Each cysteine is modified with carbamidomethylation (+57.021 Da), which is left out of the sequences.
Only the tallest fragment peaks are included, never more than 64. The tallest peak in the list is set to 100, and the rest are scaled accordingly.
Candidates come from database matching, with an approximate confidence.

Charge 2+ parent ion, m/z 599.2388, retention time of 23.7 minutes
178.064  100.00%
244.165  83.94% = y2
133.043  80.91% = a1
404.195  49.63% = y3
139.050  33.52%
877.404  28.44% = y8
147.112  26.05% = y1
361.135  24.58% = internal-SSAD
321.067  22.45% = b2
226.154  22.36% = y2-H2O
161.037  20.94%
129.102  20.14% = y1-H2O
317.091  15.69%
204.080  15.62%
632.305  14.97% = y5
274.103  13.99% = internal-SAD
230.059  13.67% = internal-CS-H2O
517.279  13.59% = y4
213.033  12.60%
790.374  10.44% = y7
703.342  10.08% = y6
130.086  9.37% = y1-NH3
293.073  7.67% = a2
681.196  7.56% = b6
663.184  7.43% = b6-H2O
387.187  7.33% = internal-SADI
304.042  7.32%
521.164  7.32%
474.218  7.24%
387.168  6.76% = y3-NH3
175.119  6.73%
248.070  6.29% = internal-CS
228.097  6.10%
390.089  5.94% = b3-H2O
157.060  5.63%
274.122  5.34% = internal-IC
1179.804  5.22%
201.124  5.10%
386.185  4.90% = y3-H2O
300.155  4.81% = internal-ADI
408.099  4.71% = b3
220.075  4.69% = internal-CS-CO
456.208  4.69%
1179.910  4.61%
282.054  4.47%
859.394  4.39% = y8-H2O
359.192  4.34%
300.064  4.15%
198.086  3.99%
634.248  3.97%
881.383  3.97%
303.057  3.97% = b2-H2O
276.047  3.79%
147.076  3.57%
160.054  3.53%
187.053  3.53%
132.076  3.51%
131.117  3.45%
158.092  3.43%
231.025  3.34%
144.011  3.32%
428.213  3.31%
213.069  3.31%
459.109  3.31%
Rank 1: CCSSADICPK, probability 0.99
PTMs: only the fixed ones
Chemical formula: C45H76N14O18S3
Calculated monoisotopic mass: 1196.4624 Da
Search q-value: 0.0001
Protein: DNA primase small subunit (PRIM1, P49642)
Position in protein: 121-130
Taxon: Homo sapiens

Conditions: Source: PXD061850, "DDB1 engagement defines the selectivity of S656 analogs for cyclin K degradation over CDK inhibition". Taxon: Homo sapiens. Sample details: strain: OCI-AML5; material: cells. Protease: trypsin. These are HCD spectra acquired on Q Exactive HF.